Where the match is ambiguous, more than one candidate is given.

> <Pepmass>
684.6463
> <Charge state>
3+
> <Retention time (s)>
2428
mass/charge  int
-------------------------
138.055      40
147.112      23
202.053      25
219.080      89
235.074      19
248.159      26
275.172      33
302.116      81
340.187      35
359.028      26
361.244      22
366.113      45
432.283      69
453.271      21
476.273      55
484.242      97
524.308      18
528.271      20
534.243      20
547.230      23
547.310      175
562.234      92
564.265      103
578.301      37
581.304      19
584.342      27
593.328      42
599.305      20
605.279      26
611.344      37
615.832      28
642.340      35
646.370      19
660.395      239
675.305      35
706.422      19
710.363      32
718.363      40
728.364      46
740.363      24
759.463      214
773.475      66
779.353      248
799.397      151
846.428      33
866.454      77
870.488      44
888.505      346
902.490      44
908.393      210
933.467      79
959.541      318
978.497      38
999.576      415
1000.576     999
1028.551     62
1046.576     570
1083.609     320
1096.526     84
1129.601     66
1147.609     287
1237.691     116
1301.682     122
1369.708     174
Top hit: SPVAEPFAMDVESQSSDGAK
Posterior probability: 0.90
Molecular formula: C86H134N22O34S
Calculated monoisotopic mass: 2050.9154 Da
Matched intensity: 15%
Cleavages seen: 9 of 19
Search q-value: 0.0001
Protein: GPR1/FUN34/yaaH family protein (CHLRE_17g700750v5, A8IQG4)
Protein positions: 2-21
Taxon: Chlamydomonas reinhardtii
Peaks accounted for:
- y1+, 147.112
- y3+, 275.172
- b5+, 484.242
- y6-NH3+, 547.230
- y6+, 564.265
- b6+, 581.304
- y7-NH3+, 675.305
- b7-H2O+, 710.363
- b7+, 728.364
- y8+, 779.353
- b8+, 799.397
- y9+, 908.393

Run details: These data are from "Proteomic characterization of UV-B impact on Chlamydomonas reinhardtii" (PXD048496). The sample was obtained from Chlamydomonas reinhardtii. Sample details: material: cells, membrane-enriched pellet; treatment: control (UV-B blocked); time: 16 h; medium: High Salt Medium. The digesting enzyme was trypsin. Note that the instrument was Q Exactive HF.